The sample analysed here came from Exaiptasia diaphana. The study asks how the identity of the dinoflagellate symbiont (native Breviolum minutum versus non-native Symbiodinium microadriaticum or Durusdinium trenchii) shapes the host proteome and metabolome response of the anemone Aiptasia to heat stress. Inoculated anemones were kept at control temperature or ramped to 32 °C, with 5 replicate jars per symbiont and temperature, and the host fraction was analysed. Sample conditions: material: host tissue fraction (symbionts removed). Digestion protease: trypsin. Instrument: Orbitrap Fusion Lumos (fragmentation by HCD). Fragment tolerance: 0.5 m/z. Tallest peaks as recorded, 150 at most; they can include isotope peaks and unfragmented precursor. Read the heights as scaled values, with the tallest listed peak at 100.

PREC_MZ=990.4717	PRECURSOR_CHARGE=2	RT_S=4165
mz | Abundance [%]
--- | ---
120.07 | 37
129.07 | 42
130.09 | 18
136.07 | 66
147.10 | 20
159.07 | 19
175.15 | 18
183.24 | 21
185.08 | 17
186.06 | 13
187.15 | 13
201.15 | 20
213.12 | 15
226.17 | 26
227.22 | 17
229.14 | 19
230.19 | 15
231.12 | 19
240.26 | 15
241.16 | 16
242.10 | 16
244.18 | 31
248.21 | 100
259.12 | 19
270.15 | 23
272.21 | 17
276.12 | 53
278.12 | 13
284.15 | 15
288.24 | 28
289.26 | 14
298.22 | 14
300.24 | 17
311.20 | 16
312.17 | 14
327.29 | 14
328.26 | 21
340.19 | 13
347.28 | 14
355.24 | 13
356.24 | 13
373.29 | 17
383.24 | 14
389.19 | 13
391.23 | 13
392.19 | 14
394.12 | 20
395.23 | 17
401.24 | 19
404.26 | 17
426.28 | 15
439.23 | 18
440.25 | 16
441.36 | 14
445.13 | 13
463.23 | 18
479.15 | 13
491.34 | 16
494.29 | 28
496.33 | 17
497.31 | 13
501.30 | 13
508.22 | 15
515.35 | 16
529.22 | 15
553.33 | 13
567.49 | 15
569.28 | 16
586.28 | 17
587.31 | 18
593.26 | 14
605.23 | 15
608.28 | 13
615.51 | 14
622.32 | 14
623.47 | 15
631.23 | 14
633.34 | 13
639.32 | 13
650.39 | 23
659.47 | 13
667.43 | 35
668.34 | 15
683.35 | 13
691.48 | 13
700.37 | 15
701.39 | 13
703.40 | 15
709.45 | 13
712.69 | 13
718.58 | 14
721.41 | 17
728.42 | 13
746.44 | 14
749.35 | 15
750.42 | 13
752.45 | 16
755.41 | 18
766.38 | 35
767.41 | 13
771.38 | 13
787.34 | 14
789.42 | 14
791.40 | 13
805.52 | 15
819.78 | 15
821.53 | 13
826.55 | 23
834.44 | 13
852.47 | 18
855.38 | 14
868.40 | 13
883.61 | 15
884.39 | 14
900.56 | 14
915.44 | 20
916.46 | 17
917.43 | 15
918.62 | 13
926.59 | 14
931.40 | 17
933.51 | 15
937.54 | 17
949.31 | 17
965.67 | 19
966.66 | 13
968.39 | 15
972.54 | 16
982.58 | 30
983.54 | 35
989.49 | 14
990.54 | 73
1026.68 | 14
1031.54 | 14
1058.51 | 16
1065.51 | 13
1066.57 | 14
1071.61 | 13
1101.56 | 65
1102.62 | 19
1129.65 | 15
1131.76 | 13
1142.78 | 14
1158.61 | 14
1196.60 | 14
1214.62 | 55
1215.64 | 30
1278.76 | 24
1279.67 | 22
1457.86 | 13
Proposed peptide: [Carbamidomethyl]-AFYNNVLGEYEEFVTK (0.85)
Formula: C92H130N20O29 | Theoretical neutral mass: 1978.9313 Da | Error: -1.2 ppm | Explained intensity: 28% | Backbone bonds with an ion: 13 of 15 | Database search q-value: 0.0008 | Source protein: Ornithine aminotransferase (A0A913XSN1) | Location: 105-120 | Measured neutral mass: 1978.929 Da
Assigned peaks: {"120.07": "imm. F", "129.07": "b1", "136.07": "imm. Y", "147.10": "y1", "231.12": "y2-NH3", "248.21": "y2 or a2", "276.12": "b2", "347.28": "y3", "439.23": "b3", "494.29": "y4", "553.33": "b4", "623.47": "y5", "639.32": "a5", "667.43": "b5", "668.34": "b5 M+1", "749.35": "b6-NH3", "752.45": "y6", "766.38": "b6", "767.41": "b6 M+1", "915.44": "y7", "1065.51": "b9", "1101.56": "y9", "1102.62": "y9 M+1", "1196.60": "y10-H2O", "1214.62": "y10", "1215.64": "y10 M+1"}